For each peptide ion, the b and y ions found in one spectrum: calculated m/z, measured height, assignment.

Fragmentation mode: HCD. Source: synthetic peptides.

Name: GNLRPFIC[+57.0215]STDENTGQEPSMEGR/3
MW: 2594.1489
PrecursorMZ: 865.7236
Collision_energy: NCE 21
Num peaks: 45
175.119 20 y1
232.140 170 y2
338.658 120 y6^2
361.183 120 y3
441.257 120 b4
467.208 20 y8^2
479.750 40 b8^2
492.223 40 y4
523.266 30 b9^2
546.243 90 y10^2
573.790 20 b10^2
579.255 30 y5
603.264 60 y11^2
631.303 60 b11^2
667.786 20 y12^2
676.308 999 y6
685.378 30 b6
695.825 100 b12^2
725.299 20 y13^2
752.846 140 b13^2
798.462 160 b7
803.370 390 b14^2
805.351 360 y7
819.339 30 y15^2
831.881 110 b15^2
895.910 200 b16^2
899.354 50 y16^2
933.409 140 y8
958.493 80 b8
960.431 509 b17^2
990.431 390 y9
1008.958 20 b18^2
1045.525 50 b9
1077.957 40 y19^2
1091.479 150 y10
1117.994 40 b20^2
1146.572 40 b10
1205.521 80 y11
1212.550 20 y21^2
1261.599 60 b11
1334.564 40 y12
1390.642 70 b12
1504.685 60 b13
1605.733 20 b14
1919.855 20 b17

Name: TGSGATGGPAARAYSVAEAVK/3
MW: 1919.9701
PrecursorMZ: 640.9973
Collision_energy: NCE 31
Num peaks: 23
147.113 240 y1
159.076 370 b2
246.108 100 b3
246.181 140 y2
303.130 40 b4
317.218 130 y3
374.167 90 b5
446.261 50 y4
475.215 10 b6
517.298 60 y5
582.822 20 y11^2
618.341 20 y12^2
666.867 150 y13^2
695.378 190 y14^2
703.398 30 y7
723.889 749 y15^2
774.412 999 y16^2
809.931 240 y17^2
838.442 400 y18^2
866.462 20 y8
881.958 270 y19^2
910.469 140 y20^2
937.499 10 y9

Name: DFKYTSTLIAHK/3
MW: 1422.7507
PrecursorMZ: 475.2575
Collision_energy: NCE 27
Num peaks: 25
147.113 88 y1
234.650 147 y4^2
263.103 73 b2
284.172 235 y2
291.192 162 y5^2
328.158 29 b5^2
341.716 103 y6^2
355.209 514 y3
385.232 44 y7^2
391.198 29 b3
435.756 15 y8^2
468.293 999 y4
517.287 118 y9^2
554.261 59 b4
570.800 15 b10^2
581.377 485 y5
654.869 44 y11^2
655.309 162 b5
682.425 191 y6
742.341 103 b6
769.457 88 y7
843.388 220 b7
870.504 44 y8
956.472 88 b8
1033.568 29 y9

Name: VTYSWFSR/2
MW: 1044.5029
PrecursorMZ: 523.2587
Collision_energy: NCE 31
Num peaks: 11
175.119 40 y1
201.123 230 b2
262.151 40 y2
298.153 10 y4^2
409.219 120 y3
423.201 30 y6^2
451.219 20 b4
595.299 250 y4
682.331 529 y5
845.394 999 y6
946.442 350 y7